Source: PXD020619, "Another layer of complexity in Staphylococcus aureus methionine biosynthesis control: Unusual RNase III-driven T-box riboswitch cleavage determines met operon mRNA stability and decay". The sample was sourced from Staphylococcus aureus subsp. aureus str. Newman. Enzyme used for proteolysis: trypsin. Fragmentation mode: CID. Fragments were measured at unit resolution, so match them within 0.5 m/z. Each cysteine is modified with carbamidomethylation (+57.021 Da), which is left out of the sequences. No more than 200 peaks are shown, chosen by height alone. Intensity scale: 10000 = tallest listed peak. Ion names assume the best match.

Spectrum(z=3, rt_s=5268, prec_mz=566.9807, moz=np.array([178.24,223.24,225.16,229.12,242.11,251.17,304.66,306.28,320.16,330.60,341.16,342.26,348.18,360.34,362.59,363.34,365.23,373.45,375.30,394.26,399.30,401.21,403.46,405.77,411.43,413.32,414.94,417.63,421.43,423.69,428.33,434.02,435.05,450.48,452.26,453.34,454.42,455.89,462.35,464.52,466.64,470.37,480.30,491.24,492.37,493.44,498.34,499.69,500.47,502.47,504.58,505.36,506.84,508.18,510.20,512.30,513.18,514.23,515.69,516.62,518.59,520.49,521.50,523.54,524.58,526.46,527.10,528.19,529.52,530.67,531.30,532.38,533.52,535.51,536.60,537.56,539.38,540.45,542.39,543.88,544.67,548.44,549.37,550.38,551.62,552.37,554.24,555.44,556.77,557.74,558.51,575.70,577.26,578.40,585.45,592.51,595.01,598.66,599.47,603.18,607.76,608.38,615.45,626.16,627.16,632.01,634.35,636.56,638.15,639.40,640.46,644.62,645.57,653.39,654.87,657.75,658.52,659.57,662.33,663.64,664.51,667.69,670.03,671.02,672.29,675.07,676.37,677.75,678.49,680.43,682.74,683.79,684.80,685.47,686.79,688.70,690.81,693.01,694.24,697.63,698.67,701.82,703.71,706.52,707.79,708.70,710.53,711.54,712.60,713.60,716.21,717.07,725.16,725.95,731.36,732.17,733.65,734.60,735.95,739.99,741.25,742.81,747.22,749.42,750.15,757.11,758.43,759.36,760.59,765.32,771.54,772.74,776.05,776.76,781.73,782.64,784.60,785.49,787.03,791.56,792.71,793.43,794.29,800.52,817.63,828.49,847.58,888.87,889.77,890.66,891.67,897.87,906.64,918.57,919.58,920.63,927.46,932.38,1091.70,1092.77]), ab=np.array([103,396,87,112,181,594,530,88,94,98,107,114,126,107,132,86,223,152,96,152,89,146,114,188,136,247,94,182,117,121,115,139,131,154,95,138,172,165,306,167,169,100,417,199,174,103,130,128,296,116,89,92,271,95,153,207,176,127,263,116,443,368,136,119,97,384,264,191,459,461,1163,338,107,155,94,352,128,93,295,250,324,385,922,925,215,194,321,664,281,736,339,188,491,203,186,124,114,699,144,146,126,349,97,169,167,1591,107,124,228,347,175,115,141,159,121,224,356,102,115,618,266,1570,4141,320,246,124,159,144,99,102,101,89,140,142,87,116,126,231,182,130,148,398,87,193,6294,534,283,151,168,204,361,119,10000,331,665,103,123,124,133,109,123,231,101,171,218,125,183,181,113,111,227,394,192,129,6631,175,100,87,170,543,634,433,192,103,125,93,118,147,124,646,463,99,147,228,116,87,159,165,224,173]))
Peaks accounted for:
725.16 → y12++
781.73 → y13++
632.01 → y10++
667.69 → y11++
550.38 → b5+
251.17 → b2+
608.38 → y4+
462.35 → y7++
1091.70 → b10+
1092.77 → b10+ M+1
Matches:
1. HLDAIIILSDYNRR | 99%
Modified residues: none; Mass error: -0.6 ppm; Cleavages seen: 7 of 13; Protein: Proline dipeptidase (NWMN_1434, A0A0H3KCW8); Order taken from the database: L8-D10, Y11-R14